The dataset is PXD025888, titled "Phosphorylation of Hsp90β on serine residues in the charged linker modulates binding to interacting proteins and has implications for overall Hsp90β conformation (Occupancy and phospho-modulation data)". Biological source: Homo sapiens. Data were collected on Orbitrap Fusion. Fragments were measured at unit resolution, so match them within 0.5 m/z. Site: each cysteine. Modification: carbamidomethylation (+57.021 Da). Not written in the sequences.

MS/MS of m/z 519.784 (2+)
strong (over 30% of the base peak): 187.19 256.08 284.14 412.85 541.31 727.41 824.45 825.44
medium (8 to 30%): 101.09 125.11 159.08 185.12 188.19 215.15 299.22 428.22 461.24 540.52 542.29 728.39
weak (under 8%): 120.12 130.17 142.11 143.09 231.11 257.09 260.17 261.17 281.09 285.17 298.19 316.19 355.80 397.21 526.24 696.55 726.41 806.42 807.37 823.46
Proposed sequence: TIPWLENR[Label:13C(6)15N(4)]
Confidence: 99%
Formula: C41[13C]6H73N9[15N]4O13
Monoisotopic mass: 1037.5533 Da
Bonds covered: 6 of 7
Precursor neutral mass: 1037.553 Da
Labelled peaks:
immonium W 159.08
y1 185.12
a2 187.19
b2 215.15
y2-H2O 281.09
a3 284.14
y2 299.22
y6++ 412.85
y3 428.22
y4 541.31
y4 M+1 542.29
y5 727.41
y5 M+1 728.39
y6-H2O 806.42
y6 824.45
y6 M+1 825.44